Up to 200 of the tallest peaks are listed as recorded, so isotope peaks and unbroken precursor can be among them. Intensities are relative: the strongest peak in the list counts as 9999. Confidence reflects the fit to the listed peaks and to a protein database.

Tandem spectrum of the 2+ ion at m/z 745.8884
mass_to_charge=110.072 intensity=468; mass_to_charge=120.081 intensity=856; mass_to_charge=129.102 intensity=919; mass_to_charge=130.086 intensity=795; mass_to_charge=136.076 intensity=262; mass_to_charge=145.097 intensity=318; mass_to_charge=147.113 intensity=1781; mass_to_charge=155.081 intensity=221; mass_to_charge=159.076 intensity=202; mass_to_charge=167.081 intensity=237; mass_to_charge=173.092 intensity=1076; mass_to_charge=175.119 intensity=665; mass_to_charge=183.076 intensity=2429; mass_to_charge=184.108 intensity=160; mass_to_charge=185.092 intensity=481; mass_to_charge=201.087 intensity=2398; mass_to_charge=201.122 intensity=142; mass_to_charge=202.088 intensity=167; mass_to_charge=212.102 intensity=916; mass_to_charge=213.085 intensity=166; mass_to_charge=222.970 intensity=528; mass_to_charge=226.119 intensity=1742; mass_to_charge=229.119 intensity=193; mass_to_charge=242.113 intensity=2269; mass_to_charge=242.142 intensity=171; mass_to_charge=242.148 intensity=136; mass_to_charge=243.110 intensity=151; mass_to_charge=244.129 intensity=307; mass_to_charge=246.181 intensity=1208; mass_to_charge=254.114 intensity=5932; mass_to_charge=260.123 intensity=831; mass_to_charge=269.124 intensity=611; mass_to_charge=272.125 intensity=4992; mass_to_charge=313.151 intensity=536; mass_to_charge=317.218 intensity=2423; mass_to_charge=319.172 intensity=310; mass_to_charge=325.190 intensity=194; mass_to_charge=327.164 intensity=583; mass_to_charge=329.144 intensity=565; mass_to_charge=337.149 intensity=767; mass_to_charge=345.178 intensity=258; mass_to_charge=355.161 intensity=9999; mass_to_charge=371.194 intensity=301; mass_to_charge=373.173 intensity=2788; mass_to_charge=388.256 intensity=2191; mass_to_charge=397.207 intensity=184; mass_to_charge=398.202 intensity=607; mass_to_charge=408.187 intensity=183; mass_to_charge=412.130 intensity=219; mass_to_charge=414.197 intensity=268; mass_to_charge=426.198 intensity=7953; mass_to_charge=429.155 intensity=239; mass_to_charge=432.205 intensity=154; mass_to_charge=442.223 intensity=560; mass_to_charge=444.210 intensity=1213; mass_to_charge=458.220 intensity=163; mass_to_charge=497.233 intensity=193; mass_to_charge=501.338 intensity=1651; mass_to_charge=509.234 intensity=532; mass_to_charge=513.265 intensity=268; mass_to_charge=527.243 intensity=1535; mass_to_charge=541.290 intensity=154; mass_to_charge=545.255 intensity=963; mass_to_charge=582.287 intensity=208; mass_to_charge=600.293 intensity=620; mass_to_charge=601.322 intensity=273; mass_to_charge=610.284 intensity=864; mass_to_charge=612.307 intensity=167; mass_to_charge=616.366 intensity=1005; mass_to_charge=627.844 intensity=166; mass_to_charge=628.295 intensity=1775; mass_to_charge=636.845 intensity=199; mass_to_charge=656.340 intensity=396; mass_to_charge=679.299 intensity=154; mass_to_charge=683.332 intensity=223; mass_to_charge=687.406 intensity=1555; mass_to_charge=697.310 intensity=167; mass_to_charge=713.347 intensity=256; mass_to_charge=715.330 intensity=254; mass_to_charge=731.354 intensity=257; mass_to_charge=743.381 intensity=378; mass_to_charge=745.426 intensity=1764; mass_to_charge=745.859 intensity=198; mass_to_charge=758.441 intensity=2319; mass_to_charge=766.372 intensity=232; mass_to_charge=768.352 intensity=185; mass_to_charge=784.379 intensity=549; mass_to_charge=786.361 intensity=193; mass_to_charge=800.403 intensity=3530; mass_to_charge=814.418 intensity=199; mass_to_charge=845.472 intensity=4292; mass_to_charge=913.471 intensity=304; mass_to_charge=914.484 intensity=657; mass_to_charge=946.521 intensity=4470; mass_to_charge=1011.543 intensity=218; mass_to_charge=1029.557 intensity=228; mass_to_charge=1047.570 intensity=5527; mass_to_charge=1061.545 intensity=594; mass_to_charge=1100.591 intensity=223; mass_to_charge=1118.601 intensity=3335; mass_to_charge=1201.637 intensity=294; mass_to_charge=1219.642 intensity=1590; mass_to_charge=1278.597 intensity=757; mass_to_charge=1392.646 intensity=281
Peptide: [Acetyl]-ASATATTSAADLAAVK
Probability: 0.99
PTMs: acetylation on the N-terminus; Chemical formula: C62H107N17O25; Calculated mass: 1489.7624 Da; Explained intensity: 75%; Residues the ladder does not order: A1-S2
Ion assignments: y1 147.113, y2 246.181, y3 317.218, y4 388.256, y5 501.338, y6 616.366, y7 687.406, y8 758.441, y9 845.472, y10 946.521, y11 1047.570, y12 1118.601, y13 1219.642, b2 201.087, b3 272.125, b4 373.173, b5 444.210, b6 545.255, y1-H2O 129.102, y1-NH3 130.086, y11-H2O 1029.557, y12-H2O 1100.591, y13-H2O 1201.637, y13-H2O²⁺ 601.322, y14-H2O²⁺ 636.845, b2-H2O 183.076, b3-H2O 254.114, b4-H2O 355.161, b5-H2O 426.198, b6-H2O 527.243, b7-H2O 628.295, b8-H2O 715.330, b9-H2O 786.361, a2 173.092, a3 244.129, a4 345.178, internal SA 159.076, internal DL-CO 201.122, internal DL 229.119, internal SAT-H2O 242.113, internal AAV 242.148, internal SAT 260.123, internal AADL 371.194

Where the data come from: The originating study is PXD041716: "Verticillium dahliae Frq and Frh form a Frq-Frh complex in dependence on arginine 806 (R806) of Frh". Sampled organism(s): Verticillium dahliae JR2. Experimental condition: strain: JR2; material: mycelium; medium: simulated xylem medium; time: 2 days; extract: GFP pull-down eluate. Digested with trypsin. Note that the instrument was Q Exactive HF. Processing: isotope clusters collapsed and converted to charge 1; other peaks left as measured.